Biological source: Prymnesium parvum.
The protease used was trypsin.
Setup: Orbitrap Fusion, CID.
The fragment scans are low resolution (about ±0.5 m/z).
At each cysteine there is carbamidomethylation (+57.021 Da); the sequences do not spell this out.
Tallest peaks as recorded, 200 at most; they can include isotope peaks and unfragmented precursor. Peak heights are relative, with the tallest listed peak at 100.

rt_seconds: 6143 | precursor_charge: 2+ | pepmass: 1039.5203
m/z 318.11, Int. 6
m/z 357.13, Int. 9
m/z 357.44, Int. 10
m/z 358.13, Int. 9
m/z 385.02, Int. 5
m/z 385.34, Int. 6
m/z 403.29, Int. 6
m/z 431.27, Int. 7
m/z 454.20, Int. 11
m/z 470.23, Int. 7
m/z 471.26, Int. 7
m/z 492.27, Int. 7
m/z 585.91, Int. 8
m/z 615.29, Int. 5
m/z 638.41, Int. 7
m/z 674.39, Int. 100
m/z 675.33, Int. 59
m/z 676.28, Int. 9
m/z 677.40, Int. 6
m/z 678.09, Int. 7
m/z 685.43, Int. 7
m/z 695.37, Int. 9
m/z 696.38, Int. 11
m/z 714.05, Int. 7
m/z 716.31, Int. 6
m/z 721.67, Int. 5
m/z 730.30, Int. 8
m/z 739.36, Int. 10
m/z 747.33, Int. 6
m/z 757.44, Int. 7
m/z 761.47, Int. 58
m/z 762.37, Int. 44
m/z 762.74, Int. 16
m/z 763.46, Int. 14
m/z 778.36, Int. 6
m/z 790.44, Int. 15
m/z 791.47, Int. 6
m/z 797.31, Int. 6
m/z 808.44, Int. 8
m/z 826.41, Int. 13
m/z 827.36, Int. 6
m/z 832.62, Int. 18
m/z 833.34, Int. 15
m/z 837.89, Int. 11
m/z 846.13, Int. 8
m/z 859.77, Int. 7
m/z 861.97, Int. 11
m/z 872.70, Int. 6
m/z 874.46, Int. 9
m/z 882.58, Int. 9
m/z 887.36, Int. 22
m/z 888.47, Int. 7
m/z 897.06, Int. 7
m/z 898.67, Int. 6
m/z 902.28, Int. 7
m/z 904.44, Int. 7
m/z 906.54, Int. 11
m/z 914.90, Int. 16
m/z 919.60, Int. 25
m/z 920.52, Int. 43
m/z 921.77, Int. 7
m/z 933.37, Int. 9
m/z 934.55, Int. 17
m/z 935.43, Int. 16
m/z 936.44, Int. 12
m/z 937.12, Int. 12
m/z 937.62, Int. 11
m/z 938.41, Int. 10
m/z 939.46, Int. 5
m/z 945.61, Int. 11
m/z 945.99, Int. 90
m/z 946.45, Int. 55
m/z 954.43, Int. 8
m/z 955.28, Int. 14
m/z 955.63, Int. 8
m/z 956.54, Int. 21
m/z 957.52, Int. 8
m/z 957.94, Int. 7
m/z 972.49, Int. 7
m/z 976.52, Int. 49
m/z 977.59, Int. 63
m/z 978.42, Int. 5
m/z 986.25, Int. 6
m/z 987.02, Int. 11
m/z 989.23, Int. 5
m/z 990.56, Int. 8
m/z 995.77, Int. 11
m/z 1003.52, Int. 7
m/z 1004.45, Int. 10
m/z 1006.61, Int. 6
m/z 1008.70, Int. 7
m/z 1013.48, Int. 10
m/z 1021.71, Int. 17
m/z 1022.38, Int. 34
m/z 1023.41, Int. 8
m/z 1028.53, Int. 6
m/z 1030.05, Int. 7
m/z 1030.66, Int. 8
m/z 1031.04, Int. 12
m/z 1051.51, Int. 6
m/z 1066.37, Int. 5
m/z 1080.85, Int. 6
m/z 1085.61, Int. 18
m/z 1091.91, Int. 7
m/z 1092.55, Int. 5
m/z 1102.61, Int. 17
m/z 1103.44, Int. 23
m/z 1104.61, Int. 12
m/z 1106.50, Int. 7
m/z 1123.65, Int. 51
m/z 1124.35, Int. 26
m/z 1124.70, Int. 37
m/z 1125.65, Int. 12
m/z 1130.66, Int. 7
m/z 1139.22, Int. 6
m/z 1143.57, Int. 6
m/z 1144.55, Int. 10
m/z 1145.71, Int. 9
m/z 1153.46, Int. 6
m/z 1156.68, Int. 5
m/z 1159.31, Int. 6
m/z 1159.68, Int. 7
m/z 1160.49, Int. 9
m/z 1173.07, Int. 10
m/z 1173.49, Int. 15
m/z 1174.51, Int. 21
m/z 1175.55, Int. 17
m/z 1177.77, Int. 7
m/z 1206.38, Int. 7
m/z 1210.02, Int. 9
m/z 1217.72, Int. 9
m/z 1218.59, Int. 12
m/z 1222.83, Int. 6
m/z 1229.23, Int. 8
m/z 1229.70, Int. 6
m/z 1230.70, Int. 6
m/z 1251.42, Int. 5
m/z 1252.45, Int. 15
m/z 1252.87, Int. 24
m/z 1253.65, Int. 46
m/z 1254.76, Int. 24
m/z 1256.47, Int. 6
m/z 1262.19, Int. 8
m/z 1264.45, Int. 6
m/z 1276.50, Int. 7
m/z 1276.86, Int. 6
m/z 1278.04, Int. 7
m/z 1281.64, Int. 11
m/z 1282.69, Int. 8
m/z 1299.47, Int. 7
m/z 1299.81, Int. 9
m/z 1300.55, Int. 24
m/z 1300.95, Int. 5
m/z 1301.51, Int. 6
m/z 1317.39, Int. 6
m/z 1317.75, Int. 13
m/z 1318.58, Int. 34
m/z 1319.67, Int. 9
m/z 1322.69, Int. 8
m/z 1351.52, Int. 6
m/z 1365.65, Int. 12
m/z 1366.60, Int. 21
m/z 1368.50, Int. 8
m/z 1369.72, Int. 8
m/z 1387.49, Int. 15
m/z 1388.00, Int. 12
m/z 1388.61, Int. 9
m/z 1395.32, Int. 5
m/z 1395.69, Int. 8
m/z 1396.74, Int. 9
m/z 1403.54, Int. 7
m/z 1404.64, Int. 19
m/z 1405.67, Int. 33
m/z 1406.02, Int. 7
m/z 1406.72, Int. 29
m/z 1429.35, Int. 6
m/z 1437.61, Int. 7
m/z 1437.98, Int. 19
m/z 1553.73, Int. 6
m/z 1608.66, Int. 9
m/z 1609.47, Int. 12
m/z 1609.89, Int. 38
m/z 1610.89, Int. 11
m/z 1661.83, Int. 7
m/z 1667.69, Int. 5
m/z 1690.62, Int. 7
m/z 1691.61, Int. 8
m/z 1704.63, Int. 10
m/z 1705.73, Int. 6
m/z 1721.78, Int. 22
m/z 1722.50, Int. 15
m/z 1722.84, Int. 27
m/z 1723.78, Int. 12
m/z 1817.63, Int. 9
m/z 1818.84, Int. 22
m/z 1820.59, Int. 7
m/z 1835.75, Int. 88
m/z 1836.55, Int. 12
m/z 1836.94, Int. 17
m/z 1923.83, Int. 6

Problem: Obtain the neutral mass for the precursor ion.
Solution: Computed: 2077.026 Da. Method: (m/z − 1.00728) × 2.

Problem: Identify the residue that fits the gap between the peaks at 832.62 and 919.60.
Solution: For a gap of 86.98, the match is serine (S), with residue mass 87.03.

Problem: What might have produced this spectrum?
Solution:
1. STPAIGDALEFGSASPGYLPK - 99%

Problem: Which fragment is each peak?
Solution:
mz,ion
357.13,b4
357.44,y3
470.23,b5
674.39,y6
685.43,a8
695.37,b8-H2O
761.47,y7
808.44,b9-H2O
826.41,b9
827.36,b9 isotope
832.62,y8
897.06,y18 2+
919.60,y9
945.99,y19 2+
976.52,y10
1030.66,parent-H2O 2+
1102.61,b11
1123.65,y11
1159.68,b12
1317.75,b14
1365.65,y13
1404.64,b15
1721.78,b18 or y17

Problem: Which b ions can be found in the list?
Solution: b4, b5, b9, b11, b12, b14 and b15.

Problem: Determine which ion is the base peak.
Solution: You are looking at y6 at m/z 674.39, which corresponds to the last 6 residues (PGYLPK), charge 1+.

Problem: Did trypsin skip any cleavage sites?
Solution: There are none.

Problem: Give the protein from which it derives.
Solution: Uncharacterized protein (AB1Y20_014788, A0AB34IBP6), residues 21 to 41.